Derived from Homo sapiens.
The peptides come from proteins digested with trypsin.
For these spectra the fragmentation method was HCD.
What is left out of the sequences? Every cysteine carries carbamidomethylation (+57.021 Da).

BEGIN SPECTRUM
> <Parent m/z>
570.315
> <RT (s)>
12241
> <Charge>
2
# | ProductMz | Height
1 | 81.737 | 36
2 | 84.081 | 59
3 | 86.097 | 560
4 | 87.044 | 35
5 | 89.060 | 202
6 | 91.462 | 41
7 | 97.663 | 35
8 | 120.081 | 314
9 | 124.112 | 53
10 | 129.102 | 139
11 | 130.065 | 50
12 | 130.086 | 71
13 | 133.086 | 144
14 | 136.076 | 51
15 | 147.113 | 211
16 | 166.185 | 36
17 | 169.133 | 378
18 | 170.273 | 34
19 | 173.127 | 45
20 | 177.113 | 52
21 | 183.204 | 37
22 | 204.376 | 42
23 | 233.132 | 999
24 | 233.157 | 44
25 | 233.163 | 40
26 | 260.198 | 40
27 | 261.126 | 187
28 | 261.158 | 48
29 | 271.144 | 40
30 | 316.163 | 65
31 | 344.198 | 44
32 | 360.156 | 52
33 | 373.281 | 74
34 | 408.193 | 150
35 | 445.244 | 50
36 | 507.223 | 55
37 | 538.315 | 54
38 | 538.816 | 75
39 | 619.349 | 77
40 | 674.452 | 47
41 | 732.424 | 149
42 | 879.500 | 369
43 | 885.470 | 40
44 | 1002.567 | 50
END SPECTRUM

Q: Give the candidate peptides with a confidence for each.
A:
1. M[+15.9949]IFLMDLLK 0.99

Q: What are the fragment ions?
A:
  233.132 a2+
  86.097 imm(L/I)
  879.500 y7+
  120.081 imm(F)
  147.113 y1+
  261.126 b2+
  408.193 b3+
  732.424 y6+
  129.102 y1-H2O+
  619.349 y5+
  373.281 y3+
  130.086 y1-NH3+
  84.081 imm(K-NH3)
  507.223 internal FLMD
  538.315 prec-CH4SO++
  360.156 internal LMD
  261.158 internal IF
  344.198 b3-CH4SO+
  233.163 internal IF-CO
  260.198 y2+